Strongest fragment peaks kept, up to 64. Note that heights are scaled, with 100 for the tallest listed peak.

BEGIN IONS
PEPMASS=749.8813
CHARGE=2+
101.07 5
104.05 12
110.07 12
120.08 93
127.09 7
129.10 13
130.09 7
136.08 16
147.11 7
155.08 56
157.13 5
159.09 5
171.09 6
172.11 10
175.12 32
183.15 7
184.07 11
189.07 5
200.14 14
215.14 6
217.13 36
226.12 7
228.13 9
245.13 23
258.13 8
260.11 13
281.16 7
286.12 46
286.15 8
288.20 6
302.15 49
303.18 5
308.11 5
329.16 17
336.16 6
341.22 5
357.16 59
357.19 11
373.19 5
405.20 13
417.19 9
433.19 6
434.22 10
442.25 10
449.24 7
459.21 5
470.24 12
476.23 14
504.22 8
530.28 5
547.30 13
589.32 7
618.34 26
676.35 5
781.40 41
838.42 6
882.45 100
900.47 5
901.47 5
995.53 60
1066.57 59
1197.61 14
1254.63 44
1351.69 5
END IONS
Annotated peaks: 175.12 y1, 434.22 y3, 547.30 y4, 618.34 y5, 781.40 y6, 882.45 y7, 995.53 y8, 1066.57 y9, 1197.61 y10, 1254.63 y11, 1351.69 y12, 676.35 y12++, 245.13 b2, 302.15 b3, 433.19 b4, 504.22 b5, 286.15 y2-NH3, 417.19 y3-NH3, 530.28 y4-NH3, 217.13 a2, 405.20 a4, 476.23 a5, 127.09 PG-CO internal, 155.08 PG internal, 189.07 GM internal, 215.14 IT internal, 260.11 MQ internal, 286.12 PGM internal, 336.16 TYA internal, 357.16 PGMA internal, 373.19 LMQ internal, 449.24 AITY internal, 470.24 PGMAI internal, 101.07 imm Q, 104.05 imm M, 120.08 imm F, 136.08 imm Y
Proposed peptide: FPGMAITYALMQR
ID confidence: 99%
Modifications: none; Formula: C68H107N17O17S2; Calculated monoisotopic mass: 1497.7472 Da; Precursor error: +0.5 ppm; Cleavages seen: 11 of 12; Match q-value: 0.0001; Measured neutral mass: 1497.748 Da

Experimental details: Derived from Neurospora crassa. Conditions of this sample: strain: FGSC 2489; genotype: wild type; medium: Vogel's salts, pre-grown on 2% sucrose; treatment: glucomannodextrins; dose: 2 mM; time: 2 minute. Protease: trypsin. MS instrument: Q Exactive.